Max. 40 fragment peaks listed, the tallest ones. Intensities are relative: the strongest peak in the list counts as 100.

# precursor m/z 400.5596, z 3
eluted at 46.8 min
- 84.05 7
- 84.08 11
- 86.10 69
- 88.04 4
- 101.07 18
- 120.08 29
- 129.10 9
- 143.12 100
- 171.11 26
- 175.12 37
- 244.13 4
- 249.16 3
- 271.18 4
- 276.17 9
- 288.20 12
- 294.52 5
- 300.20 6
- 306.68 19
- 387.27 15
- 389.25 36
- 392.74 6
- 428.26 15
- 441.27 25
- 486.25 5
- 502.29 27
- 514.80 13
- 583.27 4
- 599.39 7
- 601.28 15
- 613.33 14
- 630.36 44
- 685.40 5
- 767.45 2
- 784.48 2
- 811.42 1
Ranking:
1) KDELDPLLTR (high, 99%)
Formula: C52H90N14O18; Calculated mass: 1198.6558 Da; Precursor mass error: +1.0 ppm; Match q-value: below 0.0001; Order taken from the database: K1-D2, E3-D5, P6-L7
Annotation: 84.05 = imm E-H2O, 84.08 = imm K-NH3, 86.10 = imm L/I, 88.04 = imm D, 175.12 = y1, 244.13 = b2, 276.17 = y2, 300.20 = y5++, 389.25 = y3, 583.27 = b5-H2O, 599.39 = y5, 601.28 = b5, 811.42 = b7

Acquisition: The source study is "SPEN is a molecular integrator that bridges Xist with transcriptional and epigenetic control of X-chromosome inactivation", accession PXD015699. The sample derives from Mus musculus. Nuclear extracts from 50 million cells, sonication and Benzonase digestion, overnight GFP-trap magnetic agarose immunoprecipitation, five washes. The sample: material: nuclear extract; extract: GFP-trap immunoprecipitate. Digestion was done with trypsin. Instrument used: Q Exactive HF-X. Fragmentation used: HCD.